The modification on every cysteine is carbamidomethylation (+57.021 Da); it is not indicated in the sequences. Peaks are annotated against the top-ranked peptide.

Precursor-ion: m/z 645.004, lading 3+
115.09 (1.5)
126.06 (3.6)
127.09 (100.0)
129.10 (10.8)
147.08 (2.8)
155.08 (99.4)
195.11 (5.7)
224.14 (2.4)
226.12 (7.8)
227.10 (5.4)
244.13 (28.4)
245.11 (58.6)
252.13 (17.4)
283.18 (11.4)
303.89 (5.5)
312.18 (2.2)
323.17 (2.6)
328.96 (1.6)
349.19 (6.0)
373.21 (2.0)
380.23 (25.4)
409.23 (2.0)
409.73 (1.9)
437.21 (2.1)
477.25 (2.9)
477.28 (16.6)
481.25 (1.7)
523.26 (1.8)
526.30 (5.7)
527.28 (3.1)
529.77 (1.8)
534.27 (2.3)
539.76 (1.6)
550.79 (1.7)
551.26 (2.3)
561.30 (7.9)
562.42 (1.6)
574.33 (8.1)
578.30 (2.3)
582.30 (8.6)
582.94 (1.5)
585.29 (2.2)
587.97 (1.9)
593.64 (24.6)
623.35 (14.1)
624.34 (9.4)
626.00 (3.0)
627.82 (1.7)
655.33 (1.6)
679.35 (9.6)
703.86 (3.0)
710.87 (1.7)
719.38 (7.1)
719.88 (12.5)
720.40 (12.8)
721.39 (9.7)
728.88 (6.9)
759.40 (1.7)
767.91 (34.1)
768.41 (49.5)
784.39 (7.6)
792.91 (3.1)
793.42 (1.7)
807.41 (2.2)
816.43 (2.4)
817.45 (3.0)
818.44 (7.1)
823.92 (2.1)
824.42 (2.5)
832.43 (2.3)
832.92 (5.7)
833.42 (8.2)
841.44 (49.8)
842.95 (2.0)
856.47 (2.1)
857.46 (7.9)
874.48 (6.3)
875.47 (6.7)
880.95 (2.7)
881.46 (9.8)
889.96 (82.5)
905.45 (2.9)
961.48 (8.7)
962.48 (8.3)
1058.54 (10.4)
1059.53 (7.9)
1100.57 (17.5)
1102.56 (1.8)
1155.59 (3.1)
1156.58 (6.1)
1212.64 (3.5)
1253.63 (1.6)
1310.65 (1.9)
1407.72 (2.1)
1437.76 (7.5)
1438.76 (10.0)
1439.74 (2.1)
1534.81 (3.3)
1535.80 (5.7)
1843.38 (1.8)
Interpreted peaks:
| m/z | ion |
|---|---|
| 526.30 | y5 |
| 623.35 | y6 |
| 312.18 | y6 2+ |
| 720.40 | y7 |
| 792.91 | y16 2+ |
| 841.44 | y17 2+ |
| 561.30 | y17 3+ |
| 889.96 | y18 2+ |
| 593.64 | y18 3+ |
| 626.00 | y19 3+ |
| 155.08 | b2 |
| 252.13 | b3 |
| 349.19 | b4 |
| 856.47 | b9 |
| 1310.65 | b14 |
| 129.10 | y1-H2O |
| 832.92 | y17-NH3 2+ |
| 881.46 | y18-NH3 2+ |
| 477.25 | b10-H2O 2+ |
| 534.27 | b12-H2O 2+ |
| 127.09 | a2 |
| 224.14 | a3 |
| 195.11 | int. PP |
| 226.12 | int. QP |
| 244.13 | int. KN(+0.98) |
| 323.17 | int. QPP |
| 833.42 | y17-NH3 2+ M+1 |
Call: GPPPPGQPKN(+0.98)GGQPPPGQPK
Probability correct: 0.75
Other contenders: GPPPPGQ(+0.98)PKNGGQPPPGQPK [0.10]; GPPPPGQPKNGGQ(+0.98)PPPGQPK [0.05]
The peaks do not settle the modification site.
Precursor neutral mass: 1931.990 Da

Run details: Source species: Homo sapiens. Sample conditions: material: stimulated saliva; extract: LysC and trypsin digest; method: nano-LC C18 reversed phase, Q Exactive HF, top12 DDA HCD. The technique used to fragment the peptides was HCD.